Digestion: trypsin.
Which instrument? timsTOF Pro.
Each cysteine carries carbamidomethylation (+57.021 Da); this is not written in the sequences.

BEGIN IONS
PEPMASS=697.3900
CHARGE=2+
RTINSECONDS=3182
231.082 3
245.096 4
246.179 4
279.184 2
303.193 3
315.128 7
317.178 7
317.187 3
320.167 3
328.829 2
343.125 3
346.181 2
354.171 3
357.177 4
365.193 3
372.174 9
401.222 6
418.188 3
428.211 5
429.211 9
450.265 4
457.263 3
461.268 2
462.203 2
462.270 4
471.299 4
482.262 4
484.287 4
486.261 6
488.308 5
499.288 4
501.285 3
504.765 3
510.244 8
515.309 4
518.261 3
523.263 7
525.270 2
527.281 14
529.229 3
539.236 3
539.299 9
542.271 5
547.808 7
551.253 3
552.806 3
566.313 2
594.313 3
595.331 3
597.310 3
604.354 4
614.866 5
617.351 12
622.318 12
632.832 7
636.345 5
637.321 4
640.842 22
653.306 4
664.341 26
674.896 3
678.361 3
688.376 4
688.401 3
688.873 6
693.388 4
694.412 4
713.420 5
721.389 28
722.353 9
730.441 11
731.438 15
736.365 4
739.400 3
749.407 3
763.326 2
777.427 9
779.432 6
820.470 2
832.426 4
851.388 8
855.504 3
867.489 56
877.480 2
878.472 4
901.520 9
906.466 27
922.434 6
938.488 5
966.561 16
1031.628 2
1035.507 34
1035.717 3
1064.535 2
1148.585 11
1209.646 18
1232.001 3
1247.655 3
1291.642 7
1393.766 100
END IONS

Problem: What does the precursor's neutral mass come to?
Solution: That works out to 1392.765 Da: (m/z − 1.00728) × 2.

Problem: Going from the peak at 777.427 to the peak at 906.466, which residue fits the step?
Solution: Measured gap 129.039 versus residue mass 129.043: a match to glutamate (E).

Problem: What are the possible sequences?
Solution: LADQVHLEELVK
Certainty: 0.99

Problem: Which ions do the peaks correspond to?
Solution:
y2: 246.179
y4: 488.308
y5: 617.351
y6: 730.441
y7: 867.489
y8: 966.561
y9++: 547.808
y10: 1209.646
y11++: 640.842
b4: 428.211
b5: 527.281
b6: 664.341
b7: 777.427
b8: 906.466
b9: 1035.507
b9++: 518.261
b10: 1148.585
b11: 1247.655
y6-NH3: 713.420
y9-NH3++: 539.299
a5: 499.288
a6: 636.345
a8: 878.472
precursor-H2O++: 688.376
precursor-NH3++: 688.873
precursor: 1393.766
ADQ internal: 315.128
QVH internal: 365.193
LEE internal: 372.174

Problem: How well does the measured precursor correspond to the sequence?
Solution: A theoretical m/z of 697.3879 puts the error at +3.0 ppm.

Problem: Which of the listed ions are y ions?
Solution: y2, y4, y5, y6, y7, y8, y9, y10 and y11.